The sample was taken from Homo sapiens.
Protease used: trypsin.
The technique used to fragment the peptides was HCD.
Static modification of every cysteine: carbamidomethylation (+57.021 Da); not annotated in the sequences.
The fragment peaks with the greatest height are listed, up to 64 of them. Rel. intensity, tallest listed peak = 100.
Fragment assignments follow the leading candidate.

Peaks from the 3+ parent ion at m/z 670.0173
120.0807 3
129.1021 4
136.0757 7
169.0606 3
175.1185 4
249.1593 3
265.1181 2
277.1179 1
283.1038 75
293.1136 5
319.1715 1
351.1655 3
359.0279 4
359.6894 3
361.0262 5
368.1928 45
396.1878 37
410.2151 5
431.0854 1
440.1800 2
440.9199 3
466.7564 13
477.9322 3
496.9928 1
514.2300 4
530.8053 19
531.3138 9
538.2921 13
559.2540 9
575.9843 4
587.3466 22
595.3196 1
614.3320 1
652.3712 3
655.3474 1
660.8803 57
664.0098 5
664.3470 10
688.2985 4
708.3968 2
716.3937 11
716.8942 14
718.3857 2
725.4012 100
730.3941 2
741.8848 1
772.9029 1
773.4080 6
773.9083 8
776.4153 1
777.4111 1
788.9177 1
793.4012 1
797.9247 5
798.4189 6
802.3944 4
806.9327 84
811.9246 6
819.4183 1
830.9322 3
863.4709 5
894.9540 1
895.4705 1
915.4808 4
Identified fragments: 120.08 immonium F | 136.08 immonium Y | 169.06 b2 | 175.12 y1 | 265.12 internal-YE-CO | 277.12 internal-EF | 283.10 b3 | 293.11 internal-YE | 319.17 y3 | 359.69 y6(2+) | 368.19 a4 | 396.19 b4 | 410.22 y7(2+) | 440.18 internal-YEF | 466.76 y8(2+) | 530.81 y9(2+) | 559.25 b5 | 575.98 y14(3+) | 587.35 y10(2+) | 595.32 b10(2+) | 652.37 y11-NH3(2+) | 660.88 y11(2+) | 664.01 prec-H2O(3+) | 664.35 prec-NH3(3+) | 688.30 b6 | 716.39 y12-H2O(2+) | 716.89 y12-NH3(2+) | 725.40 y12(2+) | 797.92 y13-H2O(2+) | 798.42 y13-NH3(2+) | 802.39 y7-NH3 | 806.93 y13(2+) | 819.42 y7 | 863.47 y14(2+) | 915.48 y8-NH3
Suggested sequence: [-17.0265]-QGNLYEFLKLTGWRGSR, firm, 99%
PTMs: cyclisation to pyroglutamate on the N-terminus
Theoretical neutral mass: 2007.0326 Da
Precursor mass error: -1.3 ppm
Cleavages seen: 12 of 16
Protein: 5'-nucleotidase domain-containing protein 3 (NT5DC3, Q86UY8)
Location: 367-383
Measured neutral mass: 2007.030 Da
Residues the ladder does not order: Q1-G2, G12-R14, G15-S16